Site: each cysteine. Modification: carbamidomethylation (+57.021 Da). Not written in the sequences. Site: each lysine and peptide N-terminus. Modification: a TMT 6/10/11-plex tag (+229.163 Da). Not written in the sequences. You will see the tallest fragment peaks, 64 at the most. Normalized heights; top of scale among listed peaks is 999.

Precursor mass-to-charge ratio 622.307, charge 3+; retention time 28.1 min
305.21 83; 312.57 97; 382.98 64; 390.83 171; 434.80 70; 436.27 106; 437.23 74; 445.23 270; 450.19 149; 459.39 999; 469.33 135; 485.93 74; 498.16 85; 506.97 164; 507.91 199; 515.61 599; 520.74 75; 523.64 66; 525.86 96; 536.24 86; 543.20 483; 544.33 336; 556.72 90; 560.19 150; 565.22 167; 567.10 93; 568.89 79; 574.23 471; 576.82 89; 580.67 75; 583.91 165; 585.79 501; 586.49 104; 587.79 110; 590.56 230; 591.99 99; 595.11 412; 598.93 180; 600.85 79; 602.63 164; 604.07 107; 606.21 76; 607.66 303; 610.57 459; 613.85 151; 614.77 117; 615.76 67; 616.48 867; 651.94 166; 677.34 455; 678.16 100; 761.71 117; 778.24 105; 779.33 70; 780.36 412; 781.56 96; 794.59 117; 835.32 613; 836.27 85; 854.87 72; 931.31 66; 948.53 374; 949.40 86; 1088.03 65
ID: GGGNHQHLGTPSTCGR
Match confidence: near certain
Elemental formula: C72[13C]4H122N27[15N]O25S
Explained intensity: 54%
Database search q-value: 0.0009
Stretches of unproven order: G1-G2, G3-H5, P11-R16
Matched peaks: 390.83 = b6++, 459.39 = b7++, 498.16 = b4-NH3+, 506.97 = b8-H2O++, 515.61 = b8++, 543.20 = y10++, 585.79 = b10-H2O++, 595.11 = b10++, 607.66 = y11++, 616.48 = precursor-H2O+++, 677.34 = y6+, 678.16 = y6+ iso1, 761.71 = y14++, 778.24 = y7+, 780.36 = b6+, 835.32 = y8+, 836.27 = y8+ iso1, 948.53 = y9+, 949.40 = y9+ iso1

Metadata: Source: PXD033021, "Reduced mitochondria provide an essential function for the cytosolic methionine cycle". Sample organism: Paratrimastix pyriformis. Peptides were generated by digestion with trypsin. Fragmentation: CID; instrument: Orbitrap Fusion. Expect fragment mass errors of up to 0.5 m/z.